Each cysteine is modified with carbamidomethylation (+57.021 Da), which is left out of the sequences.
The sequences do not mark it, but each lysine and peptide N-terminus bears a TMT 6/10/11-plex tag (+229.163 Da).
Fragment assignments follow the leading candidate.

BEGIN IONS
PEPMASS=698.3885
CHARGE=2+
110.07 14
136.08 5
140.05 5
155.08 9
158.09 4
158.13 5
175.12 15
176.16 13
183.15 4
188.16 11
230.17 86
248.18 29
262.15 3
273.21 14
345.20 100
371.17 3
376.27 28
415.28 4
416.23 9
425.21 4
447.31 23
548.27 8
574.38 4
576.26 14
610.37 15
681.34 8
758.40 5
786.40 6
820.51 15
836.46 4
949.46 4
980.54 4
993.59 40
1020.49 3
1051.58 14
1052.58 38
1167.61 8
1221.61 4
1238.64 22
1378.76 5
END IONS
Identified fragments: y1 = 376.27, y2 = 447.31, y3 = 610.37, y5 = 820.51, y6 = 980.54, y7 = 1051.58, b1 = 345.20, b2 = 416.23, b3 = 576.26, b5 = 786.40, b6 = 949.46, b7 = 1020.49, a3 = 548.27, a5 = 758.40, internal CPL = 371.17, imm(Y) = 136.08, cleaved tag = 230.17
Best hit: N(+0.98)ACPLYAK
Confidence in the match: 99%
Other candidates: none
Monoisotopic mass: 1394.7634 Da; Protein match: SUEL-type lectin domain-containing protein (NEMVEDRAFT_v1g87157, A7RMZ6); Location: 61-68; Protein's organism: Nematostella vectensis; Measured neutral mass: 1394.762 Da; Stretches of unproven order: P4-L5

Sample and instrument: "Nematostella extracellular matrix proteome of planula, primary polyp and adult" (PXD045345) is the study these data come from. Sample from Nematostella vectensis. Sample details: material: decellularized mesoglea (extracellular matrix). enzyme=trypsin. What were the spectra measured on? Q Exactive.